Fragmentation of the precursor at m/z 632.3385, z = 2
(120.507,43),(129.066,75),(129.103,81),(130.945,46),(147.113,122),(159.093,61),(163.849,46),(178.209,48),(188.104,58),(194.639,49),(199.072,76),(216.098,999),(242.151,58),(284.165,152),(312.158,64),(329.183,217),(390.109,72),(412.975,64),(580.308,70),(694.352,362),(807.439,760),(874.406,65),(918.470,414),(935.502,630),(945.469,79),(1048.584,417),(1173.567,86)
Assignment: TNIQLNNGYVK
Est. probability: 0.99
Mods: none | Cleavages seen: 6 of 10 | Source protein: Uncharacterized protein LOC113504414 (LOC113504414, A0A7E5WQP6) | Precursor neutral mass: 1262.662 Da | Order not shown by the fragments: T1-N2, N7-V10
Annotation:
- 129.103: y(1)-H2O+
- 147.113: y(1)+
- 188.104: a(2)+
- 199.072: b(2)-NH3+
- 216.098: b(2)+
- 242.151: internal IQ
- 312.158: b(3)-NH3+
- 329.183: b(3)+
- 580.308: y(5)+
- 694.352: y(6)+
- 807.439: y(7)+
- 918.470: y(8)-NH3+
- 935.502: y(8)+
- 1048.584: y(9)+

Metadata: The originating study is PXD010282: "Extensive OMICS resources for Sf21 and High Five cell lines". Organisms in this study: Spodoptera frugiperda and Trichoplusia ni. Recorded for this sample: strain: High Five; material: cells; extract: tryptic peptides, high pH reversed-phase prefractionated; method: MaxQuant Andromeda peak list, HCD FTMS. Enzyme: trypsin. Fragment peaks have been charge-reduced to 1+ wherever their charge could be determined.